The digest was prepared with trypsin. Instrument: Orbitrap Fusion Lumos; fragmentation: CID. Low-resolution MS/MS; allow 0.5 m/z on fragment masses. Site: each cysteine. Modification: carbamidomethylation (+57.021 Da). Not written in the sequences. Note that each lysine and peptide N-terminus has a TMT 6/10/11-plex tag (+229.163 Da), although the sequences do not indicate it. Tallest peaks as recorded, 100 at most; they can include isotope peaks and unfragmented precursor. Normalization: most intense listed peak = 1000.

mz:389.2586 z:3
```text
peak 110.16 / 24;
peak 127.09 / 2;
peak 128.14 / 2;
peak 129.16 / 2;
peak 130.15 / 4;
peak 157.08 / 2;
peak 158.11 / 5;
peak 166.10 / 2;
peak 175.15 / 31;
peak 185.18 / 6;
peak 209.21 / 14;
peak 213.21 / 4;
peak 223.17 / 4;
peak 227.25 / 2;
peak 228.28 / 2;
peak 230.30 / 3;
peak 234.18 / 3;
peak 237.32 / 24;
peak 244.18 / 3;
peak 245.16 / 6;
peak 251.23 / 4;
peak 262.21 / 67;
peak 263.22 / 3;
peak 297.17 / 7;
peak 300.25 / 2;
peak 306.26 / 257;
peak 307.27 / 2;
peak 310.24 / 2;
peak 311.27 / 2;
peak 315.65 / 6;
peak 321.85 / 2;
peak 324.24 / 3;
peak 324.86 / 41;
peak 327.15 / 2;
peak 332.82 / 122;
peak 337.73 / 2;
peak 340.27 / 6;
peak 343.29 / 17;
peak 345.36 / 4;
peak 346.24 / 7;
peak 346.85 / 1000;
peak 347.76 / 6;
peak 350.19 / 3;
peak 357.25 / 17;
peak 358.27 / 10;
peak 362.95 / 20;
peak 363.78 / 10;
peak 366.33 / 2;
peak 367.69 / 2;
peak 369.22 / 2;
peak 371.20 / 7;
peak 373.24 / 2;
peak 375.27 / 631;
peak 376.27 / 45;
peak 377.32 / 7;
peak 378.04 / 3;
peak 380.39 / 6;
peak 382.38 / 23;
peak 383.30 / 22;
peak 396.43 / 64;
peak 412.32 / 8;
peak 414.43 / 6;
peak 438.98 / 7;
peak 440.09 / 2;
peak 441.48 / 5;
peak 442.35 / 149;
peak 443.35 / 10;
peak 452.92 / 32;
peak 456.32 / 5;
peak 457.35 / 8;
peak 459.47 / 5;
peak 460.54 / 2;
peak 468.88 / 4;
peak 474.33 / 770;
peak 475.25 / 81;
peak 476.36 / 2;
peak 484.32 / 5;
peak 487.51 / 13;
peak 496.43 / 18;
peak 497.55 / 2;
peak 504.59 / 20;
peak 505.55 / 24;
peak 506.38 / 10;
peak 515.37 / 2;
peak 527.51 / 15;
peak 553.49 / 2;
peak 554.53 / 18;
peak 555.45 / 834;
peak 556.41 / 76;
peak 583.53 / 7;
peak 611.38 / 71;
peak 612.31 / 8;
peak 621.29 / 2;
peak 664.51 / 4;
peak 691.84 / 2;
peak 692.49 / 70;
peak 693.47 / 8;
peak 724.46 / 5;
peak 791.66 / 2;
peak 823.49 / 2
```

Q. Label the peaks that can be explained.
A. 175.15 is y1, 262.21 is y2, 375.27 is y3, 474.33 is y4, 611.38 is y5, 306.26 is y5^2, 362.95 is y6^2, 442.35 is b2, 555.45 is b3, 692.49 is b4, 346.85 is b4^2, 396.43 is b5^2, 452.92 is b6^2, 110.16 is immonium H, 376.27 is y3+i, 443.35 is b2+i, 475.25 is y4+i, 556.41 is b3+i, 612.31 is y5+i, 693.47 is b4+i

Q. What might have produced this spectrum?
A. LVLHVLSR
Match confidence: near certain

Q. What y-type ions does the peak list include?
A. y1, y2, y3, y4, y5 and y6.

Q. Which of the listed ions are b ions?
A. b2, b3, b4, b5 and b6.